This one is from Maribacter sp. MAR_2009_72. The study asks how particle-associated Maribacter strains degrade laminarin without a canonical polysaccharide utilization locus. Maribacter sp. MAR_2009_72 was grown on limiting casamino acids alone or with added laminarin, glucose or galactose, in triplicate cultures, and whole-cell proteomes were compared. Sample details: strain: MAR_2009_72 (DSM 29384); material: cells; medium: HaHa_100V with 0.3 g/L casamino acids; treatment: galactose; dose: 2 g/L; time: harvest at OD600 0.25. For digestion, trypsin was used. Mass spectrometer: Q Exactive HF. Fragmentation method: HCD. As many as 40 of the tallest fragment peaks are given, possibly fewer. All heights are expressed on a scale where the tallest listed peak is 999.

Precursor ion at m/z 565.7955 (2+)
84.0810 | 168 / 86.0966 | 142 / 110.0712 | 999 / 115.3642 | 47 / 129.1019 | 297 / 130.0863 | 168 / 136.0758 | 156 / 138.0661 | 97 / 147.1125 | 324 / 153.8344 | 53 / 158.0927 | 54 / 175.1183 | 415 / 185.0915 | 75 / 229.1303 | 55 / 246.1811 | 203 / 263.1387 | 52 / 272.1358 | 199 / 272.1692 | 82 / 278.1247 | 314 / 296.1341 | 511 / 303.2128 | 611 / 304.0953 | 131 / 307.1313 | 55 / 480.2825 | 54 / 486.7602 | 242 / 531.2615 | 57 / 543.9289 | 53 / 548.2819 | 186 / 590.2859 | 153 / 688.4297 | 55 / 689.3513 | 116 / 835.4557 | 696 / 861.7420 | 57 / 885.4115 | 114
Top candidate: SAHPSLYEVK (confidence 0.90)
PTMs: none; Precursor error: -0.3 ppm; Intensity explained: 65%; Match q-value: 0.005
Marked peaks: y1 at 147.1125; y2 at 246.1811; y7 at 835.4557; y8++ at 486.7602; b3 at 296.1341; b8 at 885.4115; y1-H2O at 129.1019; y1-NH3 at 130.0863; b3-H2O at 278.1247; PS internal at 185.0915; PSLYEV internal at 689.3513; Imm-K-NH3 at 84.0810; Imm-L/I at 86.0966; Imm-H at 110.0712; Imm-Y at 136.0758